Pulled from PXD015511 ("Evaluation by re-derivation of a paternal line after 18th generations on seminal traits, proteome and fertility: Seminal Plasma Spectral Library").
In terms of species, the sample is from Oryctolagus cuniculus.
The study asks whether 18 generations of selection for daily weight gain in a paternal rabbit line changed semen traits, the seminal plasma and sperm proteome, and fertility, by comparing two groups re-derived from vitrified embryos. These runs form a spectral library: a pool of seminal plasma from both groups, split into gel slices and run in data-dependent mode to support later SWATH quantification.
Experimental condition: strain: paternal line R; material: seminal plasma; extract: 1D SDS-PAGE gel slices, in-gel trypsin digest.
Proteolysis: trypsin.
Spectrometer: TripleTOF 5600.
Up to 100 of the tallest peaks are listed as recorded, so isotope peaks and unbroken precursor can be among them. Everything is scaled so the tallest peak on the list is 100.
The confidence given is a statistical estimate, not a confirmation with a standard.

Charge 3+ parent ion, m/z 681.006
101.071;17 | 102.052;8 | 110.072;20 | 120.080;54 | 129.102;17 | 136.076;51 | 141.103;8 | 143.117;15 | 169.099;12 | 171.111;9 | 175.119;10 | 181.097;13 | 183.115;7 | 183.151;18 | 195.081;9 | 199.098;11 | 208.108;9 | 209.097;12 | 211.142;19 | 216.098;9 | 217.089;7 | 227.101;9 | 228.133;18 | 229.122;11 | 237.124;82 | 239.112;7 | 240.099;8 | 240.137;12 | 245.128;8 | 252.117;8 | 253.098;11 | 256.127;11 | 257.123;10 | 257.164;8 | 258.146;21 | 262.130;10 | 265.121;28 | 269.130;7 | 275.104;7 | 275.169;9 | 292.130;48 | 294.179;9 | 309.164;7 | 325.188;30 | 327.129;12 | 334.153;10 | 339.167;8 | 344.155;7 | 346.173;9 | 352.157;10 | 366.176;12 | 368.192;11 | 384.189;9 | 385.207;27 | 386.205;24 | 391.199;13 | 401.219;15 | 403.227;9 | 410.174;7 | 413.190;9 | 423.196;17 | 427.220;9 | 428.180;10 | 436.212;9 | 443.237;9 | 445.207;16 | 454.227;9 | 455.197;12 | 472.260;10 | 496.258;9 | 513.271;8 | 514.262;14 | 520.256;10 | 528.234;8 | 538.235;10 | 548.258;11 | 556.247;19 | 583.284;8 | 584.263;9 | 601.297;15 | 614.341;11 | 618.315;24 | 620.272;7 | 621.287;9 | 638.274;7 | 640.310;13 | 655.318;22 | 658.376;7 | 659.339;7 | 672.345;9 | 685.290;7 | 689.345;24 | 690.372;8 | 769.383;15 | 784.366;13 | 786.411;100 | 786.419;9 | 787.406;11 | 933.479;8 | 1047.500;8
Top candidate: TYYQVEPLNFPASQQQK
Match confidence: 99%
Runners-up: nothing close
Modifications: none; Molecular formula: C93H137N23O29; Theoretical neutral mass: 2039.9953 Da; Bond coverage: 11 of 16; Species: Oryctolagus cuniculus; Observed mass: 2039.996 Da
Peak labels:
786.411 → y(7)
237.124 → a(2)
120.080 → immonium F
136.076 → immonium Y
325.188 → internal PLN
265.121 → b(2)
618.315 → y(5)
386.205 → y(3)-NH3
689.345 → y(6)
655.318 → b(5)
258.146 → y(2)-NH3
556.247 → b(4)
101.071 → immonium Q
129.102 → y(1)-H2O
601.297 → y(5)-NH3
769.383 → y(7)-NH3
514.262 → y(4)-NH3
640.310 → internal PASQQQ
391.199 → internal YQV
784.366 → b(6)
538.235 → b(4)-H2O
428.180 → b(3)
275.169 → y(2)
403.227 → y(3)
454.227 → internal QVEP
384.189 → internal PASQ
933.479 → y(8)
638.274 → b(5)-NH3
344.155 → internal SQQ
410.174 → b(3)-H2O